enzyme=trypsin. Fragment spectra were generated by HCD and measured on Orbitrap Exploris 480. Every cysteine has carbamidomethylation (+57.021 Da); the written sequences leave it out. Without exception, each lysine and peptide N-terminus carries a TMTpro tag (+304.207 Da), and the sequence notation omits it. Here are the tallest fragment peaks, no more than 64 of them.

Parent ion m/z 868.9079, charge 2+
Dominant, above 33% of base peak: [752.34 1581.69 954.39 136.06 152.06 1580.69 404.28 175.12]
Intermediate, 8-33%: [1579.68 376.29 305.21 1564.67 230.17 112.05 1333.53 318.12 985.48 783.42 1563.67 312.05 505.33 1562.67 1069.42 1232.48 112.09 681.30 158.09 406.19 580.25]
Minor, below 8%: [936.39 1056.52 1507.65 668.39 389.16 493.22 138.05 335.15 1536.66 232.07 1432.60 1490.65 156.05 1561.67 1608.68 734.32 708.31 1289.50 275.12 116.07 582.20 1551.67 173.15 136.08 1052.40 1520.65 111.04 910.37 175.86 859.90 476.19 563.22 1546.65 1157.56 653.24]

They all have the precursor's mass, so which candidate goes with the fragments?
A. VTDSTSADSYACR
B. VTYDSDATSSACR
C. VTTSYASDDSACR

Answer B: VTYDSDATSSACR. b and y ions with a match: 8 for A, 18 for B and 9 for C.

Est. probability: 0.99
Peak assignments:
| m/z | ion |
|---|---|
| 752.34 | y(7) |
| 954.39 | y(9) |
| 404.28 | b(1) |
| 175.12 | y(1) |
| 376.29 | a(1) |
| 305.21 | tag ion |
| 1333.53 | y(12) |
| 318.12 | y(2)-NH3 |
| 985.48 | b(6) |
| 783.42 | b(4) |
| 505.33 | b(2) |
| 1069.42 | y(10) |
| 1232.48 | y(11) |
| 112.09 | Imm-R-NH3 |
| 681.30 | y(6) |
| 158.09 | y(1)-NH3 |
| 406.19 | y(3) |
| 580.25 | y(5) |
| 936.39 | y(9)-H2O |
| 1056.52 | b(7) |
| 668.39 | b(3) |
| 389.16 | y(3)-NH3 |
| 493.22 | y(4) |
| 335.15 | y(2) |
| 232.07 | AC internal |
| 734.32 | y(7)-H2O |
| 136.08 | Imm-Y |
| 1052.40 | y(10)-NH3 |
| 859.90 | prec-H2O^2+ |
| 476.19 | y(4)-NH3 |
| 563.22 | y(5)-NH3 |
| 1157.56 | b(8) |